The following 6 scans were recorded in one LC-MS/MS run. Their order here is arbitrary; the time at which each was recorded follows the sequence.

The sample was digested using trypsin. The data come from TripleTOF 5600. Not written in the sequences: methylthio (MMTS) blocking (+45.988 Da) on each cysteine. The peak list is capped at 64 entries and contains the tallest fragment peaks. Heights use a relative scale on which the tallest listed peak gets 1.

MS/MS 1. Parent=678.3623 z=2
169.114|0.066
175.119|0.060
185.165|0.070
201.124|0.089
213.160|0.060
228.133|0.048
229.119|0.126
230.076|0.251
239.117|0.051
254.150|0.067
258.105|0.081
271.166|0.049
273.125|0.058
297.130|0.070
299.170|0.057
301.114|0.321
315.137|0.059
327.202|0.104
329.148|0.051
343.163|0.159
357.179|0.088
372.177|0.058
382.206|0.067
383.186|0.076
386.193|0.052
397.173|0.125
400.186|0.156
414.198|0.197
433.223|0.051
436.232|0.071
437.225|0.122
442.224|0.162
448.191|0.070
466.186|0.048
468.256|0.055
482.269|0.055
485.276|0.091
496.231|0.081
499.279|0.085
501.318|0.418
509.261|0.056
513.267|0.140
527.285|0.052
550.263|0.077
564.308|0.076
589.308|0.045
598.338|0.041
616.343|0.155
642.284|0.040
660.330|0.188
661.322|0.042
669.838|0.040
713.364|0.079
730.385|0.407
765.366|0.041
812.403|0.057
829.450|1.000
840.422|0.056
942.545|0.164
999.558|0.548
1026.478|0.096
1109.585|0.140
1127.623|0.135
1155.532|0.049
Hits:
#1 VEQGIVNDGGIVR [0.99]
Fragment ions: 829.45 [y8]; 999.56 [y10]; 501.32 [y5]; 730.39 [y7]; 230.08 [int(ND)]; 414.20 [b4]; 942.55 [y9]; 343.16 [int(DGGI)]; 616.34 [y6]; 1127.62 [y11]; 229.12 [b2]; 397.17 [b4-NH3]; 327.20 [int(IVN)]; 201.12 [a2]; 357.18 [b3]; 713.36 [y7-NH3]; 564.31 [y11++]; 185.17 [int(IV-CO)]; 213.16 [int(IV)]; 175.12 [y1]; 299.17 [int(QGI)]; 527.29 [b5]; 329.15 [int(VND)]; 228.13 [int(GGI)]; 598.34 [y6-H2O]
RT (min): 33.4

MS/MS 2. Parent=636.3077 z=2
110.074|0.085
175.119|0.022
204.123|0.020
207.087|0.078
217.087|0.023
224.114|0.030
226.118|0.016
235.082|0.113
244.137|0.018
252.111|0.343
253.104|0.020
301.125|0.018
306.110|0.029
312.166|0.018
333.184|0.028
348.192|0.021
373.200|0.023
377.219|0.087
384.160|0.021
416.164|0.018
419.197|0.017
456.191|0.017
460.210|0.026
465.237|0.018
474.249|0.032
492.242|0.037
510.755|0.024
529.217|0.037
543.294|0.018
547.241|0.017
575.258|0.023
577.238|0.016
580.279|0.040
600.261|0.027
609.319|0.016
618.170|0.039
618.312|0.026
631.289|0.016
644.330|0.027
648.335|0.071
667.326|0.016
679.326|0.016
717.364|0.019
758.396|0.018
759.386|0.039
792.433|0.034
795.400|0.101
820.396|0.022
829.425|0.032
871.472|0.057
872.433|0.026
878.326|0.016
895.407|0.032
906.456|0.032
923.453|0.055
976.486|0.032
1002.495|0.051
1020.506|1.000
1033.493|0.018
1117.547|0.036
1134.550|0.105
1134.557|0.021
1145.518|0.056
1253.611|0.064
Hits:
#1 HNPQFGVDTTR [0.99]
Fragment ions: 1020.51 [y9]; 252.11 [b2]; 235.08 [b2-NH3]; 795.40 [y7]; 377.22 [y3]; 110.07 [imm(H)]; 648.34 [y6]; 923.45 [y8]; 1002.50 [y9-H2O]; 492.24 [y4]; 1117.55 [y10-NH3]; 895.41 [b8]; 224.11 [a2]; 510.76 [y9++]; 175.12 [y1]; 1134.56 [y10]; 226.12 [int(PQ)]
RT (min): 24.2

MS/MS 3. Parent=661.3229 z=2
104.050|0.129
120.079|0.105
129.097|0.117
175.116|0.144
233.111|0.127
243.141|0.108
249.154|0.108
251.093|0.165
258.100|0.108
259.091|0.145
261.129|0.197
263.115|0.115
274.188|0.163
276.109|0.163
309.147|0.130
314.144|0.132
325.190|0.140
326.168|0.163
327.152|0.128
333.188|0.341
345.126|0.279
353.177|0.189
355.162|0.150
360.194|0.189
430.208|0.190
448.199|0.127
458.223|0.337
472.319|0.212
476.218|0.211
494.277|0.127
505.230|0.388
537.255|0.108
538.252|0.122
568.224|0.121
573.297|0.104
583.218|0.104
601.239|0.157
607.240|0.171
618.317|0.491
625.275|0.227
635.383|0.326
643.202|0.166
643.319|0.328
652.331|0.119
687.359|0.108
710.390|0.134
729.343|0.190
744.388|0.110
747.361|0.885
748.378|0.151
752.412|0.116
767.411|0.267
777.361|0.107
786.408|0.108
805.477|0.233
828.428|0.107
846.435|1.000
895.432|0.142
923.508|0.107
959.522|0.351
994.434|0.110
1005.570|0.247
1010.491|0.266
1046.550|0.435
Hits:
#1 SGMSLVELGDGTR [0.99]
Fragment ions: 846.44 [y8]; 747.36 [y7]; 618.32 [y6]; 1046.55 [y10]; 505.23 [y5]; 959.52 [y9]; 333.19 [y3]; 345.13 [b4-H2O]; 476.22 [b5]; 729.34 [y7-H2O]; 430.21 [y4-H2O]; 175.12 [y1]; 104.05 [imm(M)]; 652.33 [precursor-H2O++]; 828.43 [y8-H2O]
RT (min): 41.2

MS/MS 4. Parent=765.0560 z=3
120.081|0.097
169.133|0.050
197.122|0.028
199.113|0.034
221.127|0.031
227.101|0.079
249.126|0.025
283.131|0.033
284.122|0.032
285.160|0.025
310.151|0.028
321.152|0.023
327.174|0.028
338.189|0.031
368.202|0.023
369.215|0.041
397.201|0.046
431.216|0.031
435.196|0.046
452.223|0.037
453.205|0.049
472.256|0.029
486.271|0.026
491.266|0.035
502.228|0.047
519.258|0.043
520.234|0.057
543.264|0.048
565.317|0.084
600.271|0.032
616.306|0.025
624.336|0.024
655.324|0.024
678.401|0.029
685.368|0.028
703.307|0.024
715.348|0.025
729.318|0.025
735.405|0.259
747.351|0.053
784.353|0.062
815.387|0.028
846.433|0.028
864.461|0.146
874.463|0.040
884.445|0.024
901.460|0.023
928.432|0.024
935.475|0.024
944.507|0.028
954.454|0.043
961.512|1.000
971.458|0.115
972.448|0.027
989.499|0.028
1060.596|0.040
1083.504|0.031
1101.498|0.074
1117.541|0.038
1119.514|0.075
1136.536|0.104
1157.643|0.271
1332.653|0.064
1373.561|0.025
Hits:
#1 FTGNVGPQTSFPVPEGILNYR [0.99]
Fragment ions: 961.51 [y8]; 1157.64 [y10]; 735.41 [y6]; 864.46 [y7]; 971.46 [b10-H2O]; 1136.54 [b11]; 120.08 [imm(F)]; 565.32 [y4]; 1119.51 [b11-NH3]; 1332.65 [b13]; 784.35 [b8-NH3]; 502.23 [b5-NH3]; 435.20 [y3-NH3]; 519.26 [b5]; 1060.60 [y9]; 452.22 [y3]; 491.27 [a5]; 221.13 [a2]; 472.26 [y8-H2O++]; 678.40 [y5]; 846.43 [y7-H2O]; 972.45 [b10-NH3]; 249.13 [b2]; 624.34 [int(PEGILN)]; 655.32 [b7-H2O]; 321.15 [y2-NH3]
RT (min): 57.6

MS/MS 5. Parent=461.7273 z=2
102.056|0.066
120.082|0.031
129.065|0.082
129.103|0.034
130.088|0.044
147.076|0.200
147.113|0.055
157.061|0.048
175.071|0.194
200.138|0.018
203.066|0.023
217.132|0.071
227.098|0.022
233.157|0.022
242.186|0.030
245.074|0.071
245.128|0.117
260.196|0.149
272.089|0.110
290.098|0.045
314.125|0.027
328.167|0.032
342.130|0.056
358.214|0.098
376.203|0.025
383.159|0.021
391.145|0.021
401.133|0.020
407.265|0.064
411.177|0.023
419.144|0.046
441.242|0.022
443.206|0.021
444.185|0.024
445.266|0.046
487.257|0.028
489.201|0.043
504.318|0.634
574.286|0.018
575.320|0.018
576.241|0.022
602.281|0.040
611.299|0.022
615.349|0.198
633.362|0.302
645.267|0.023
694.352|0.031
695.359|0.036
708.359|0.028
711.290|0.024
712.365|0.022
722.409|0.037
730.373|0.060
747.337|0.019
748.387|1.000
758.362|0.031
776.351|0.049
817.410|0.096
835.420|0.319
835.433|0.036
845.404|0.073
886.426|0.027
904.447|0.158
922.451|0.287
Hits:
#1 SSDEPFLK [0.99]
Fragment ions: 748.39 [y6]; 504.32 [y4]; 835.42 [y7]; 633.36 [y5]; 922.45 [precursor]; 147.08 [a2]; 615.35 [y5-H2O]; 175.07 [b2]; 260.20 [y2]; 245.13 [int(PF)]; 272.09 [b3-H2O]; 358.21 [int(PFL)]; 817.41 [y7-H2O]; 217.13 [int(PF-CO)]; 102.06 [imm(E)]; 407.27 [y3]; 730.37 [y6-H2O]; 342.13 [int(DEP)]; 147.11 [y1]; 776.35 [b7]; 157.06 [b2-H2O]; 419.14 [b4]; 290.10 [b3]; 130.09 [y1-NH3]; 489.20 [int(DEPF)]; 129.10 [y1-H2O]; 120.08 [imm(F)]; 242.19 [y2-H2O]; 487.26 [int(EPFL)]; 203.07 [int(SD)]; 391.15 [a4]; 401.13 [b4-H2O]
RT (min): 30.2

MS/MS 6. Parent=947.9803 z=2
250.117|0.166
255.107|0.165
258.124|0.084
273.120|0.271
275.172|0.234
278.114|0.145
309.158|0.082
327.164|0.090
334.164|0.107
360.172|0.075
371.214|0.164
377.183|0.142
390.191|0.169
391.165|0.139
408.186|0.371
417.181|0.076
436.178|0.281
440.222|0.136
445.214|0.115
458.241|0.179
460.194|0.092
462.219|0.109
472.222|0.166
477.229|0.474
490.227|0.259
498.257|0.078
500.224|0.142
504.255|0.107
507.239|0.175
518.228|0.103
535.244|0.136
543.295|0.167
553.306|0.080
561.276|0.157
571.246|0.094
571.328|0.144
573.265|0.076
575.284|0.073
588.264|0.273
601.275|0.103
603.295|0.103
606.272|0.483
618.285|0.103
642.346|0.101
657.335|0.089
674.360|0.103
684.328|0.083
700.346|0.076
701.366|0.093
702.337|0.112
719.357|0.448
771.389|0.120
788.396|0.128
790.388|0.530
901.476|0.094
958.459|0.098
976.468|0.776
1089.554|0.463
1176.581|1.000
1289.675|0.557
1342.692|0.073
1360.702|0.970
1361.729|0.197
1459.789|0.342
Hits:
#1 GTNYVALSLWALESDGAK [0.99]
Fragment ions: 1176.58 [y11]; 1360.70 [y13]; 976.47 [y9]; 1289.68 [b12]; 790.39 [y8]; 606.27 [y6]; 477.23 [y5]; 1089.55 [y10]; 719.36 [y7]; 408.19 [a4]; 1459.79 [y14]; 436.18 [b4]; 588.26 [y6-H2O]; 273.12 [b3]; 275.17 [y3]; 390.19 [y4]; 250.12 [int(NY-CO)]; 255.11 [b3-H2O]; 278.11 [int(NY)]; 377.18 [int(NYV)]; 535.24 [b5]; 788.40 [b8-H2O]; 702.34 [b7-NH3]; 518.23 [b5-NH3]; 958.46 [y9-H2O]; 901.48 [b9-H2O]; 701.37 [b7-H2O]; 460.19 [y5-NH3]; 258.12 [int(WA)]; 1342.69 [y13-H2O]
RT (min): 60.1